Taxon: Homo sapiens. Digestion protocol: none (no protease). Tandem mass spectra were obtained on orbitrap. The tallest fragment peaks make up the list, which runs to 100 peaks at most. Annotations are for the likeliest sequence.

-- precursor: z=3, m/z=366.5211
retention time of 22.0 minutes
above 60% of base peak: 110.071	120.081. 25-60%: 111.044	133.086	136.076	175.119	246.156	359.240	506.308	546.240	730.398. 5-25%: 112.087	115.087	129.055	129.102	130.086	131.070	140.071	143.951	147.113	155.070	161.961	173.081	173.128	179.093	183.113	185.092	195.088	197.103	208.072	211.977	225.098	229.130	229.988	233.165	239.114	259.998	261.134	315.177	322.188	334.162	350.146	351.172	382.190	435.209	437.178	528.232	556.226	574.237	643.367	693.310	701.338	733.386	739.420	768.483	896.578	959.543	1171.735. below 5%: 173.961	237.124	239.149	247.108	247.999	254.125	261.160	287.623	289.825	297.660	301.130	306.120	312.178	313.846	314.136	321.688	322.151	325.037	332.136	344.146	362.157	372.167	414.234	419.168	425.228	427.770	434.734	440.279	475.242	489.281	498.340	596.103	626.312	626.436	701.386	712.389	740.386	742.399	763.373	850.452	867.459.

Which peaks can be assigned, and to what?
110.071: Imm-H; 112.087: Imm-R-NH3; 120.081: Imm-F; 175.119: y(1); 197.103: internal-HS-CO; 225.098: internal-HS; 229.130: y(2)-NH3; 233.165: internal-FL-CO; 239.114: internal-TH; 246.156: y(2); 261.160: internal-FL; 287.623: b(5)-H2O(2+); 289.825: y(7)(3+); 322.188: y(5)(2+); 344.146: internal-HSH-H2O; 350.146: b(3)-H2O; 359.240: y(3); 362.157: internal-HSH; 372.167: internal-SHF; 425.228: y(7)-H2O(2+); 437.178: b(4)-H2O; 489.281: y(4)-NH3; 506.308: y(4); 574.237: b(5)-H2O; 643.367: y(5); 712.389: y(6)-H2O; 730.398: y(6); 867.459: y(7)

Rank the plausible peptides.
ETHSHFLAR
Probability: 0.99